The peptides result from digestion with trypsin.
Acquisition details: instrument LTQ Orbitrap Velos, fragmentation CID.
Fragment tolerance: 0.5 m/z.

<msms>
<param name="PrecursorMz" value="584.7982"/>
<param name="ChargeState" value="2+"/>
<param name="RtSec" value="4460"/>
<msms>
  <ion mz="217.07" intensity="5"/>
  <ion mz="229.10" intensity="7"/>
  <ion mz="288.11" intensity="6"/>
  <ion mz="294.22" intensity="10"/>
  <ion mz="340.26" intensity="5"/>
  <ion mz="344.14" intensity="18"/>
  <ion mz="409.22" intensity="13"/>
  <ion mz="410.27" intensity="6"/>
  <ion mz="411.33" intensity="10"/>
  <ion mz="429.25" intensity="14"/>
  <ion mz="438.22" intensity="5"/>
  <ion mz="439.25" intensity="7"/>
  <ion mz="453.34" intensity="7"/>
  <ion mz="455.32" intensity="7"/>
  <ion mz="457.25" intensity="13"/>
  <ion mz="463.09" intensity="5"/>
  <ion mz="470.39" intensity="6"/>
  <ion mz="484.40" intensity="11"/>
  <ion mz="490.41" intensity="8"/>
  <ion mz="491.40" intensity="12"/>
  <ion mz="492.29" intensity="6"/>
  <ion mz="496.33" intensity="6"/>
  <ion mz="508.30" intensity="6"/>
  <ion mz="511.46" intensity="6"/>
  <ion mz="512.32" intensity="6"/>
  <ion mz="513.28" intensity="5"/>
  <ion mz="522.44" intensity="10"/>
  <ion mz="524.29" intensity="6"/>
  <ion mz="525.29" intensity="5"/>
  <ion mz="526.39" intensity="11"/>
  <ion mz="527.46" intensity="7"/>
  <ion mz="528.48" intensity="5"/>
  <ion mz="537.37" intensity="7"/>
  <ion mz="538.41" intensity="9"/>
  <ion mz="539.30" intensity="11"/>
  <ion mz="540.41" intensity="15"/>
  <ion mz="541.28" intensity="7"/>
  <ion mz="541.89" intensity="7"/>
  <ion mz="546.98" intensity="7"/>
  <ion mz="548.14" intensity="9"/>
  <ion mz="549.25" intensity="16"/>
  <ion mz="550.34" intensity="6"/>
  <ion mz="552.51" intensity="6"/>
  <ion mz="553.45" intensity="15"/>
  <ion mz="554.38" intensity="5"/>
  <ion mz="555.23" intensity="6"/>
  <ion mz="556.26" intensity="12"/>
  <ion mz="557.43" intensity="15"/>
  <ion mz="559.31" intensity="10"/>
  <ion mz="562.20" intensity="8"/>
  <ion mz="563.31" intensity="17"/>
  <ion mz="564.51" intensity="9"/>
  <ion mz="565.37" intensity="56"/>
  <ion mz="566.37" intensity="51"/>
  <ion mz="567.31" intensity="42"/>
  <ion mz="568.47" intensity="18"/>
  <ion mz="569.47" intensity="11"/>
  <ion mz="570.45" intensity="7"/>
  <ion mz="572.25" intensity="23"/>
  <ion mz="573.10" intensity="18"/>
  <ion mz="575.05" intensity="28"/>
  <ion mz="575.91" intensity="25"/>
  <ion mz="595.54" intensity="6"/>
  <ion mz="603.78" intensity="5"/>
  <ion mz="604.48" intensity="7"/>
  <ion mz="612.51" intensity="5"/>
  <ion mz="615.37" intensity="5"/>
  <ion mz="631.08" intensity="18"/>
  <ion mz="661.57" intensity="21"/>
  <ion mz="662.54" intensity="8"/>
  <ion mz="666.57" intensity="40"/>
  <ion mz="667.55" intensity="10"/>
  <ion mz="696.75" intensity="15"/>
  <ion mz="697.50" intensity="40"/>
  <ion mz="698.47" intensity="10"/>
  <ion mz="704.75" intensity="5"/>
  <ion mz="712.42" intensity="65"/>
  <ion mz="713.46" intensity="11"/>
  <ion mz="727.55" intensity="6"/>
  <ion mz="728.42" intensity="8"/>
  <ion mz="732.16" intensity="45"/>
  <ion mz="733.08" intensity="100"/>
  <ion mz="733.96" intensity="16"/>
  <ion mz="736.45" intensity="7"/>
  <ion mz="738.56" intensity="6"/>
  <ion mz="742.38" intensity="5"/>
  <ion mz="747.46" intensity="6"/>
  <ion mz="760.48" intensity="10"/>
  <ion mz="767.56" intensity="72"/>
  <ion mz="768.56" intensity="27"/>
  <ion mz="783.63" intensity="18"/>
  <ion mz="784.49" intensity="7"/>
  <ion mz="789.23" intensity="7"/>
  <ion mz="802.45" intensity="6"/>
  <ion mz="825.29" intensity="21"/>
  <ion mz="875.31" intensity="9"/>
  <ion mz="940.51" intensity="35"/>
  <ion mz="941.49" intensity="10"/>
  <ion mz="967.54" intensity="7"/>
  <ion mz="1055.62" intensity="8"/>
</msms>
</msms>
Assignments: b2 = 229.10, y2 = 294.22, b3 = 344.14, y3 = 409.22, a4 = 429.25, b4-H2O = 439.25, b4 = 457.25, y4 = 508.30, y5 = 565.37, b5 = 604.48, y6 = 712.42, y6 iso1 = 713.46, b7-H2O = 742.38, b7 = 760.48, b8 = 875.31, y8 = 940.51, y8 iso1 = 941.49, y9 = 1055.62
Candidate: LDDLFGVDFK
Probability: 99%
Calculated mass: 1167.5812 Da
Error: +0.6 ppm
Share of listed intensity explained: 21%
Backbone bonds with an ion: 8 of 9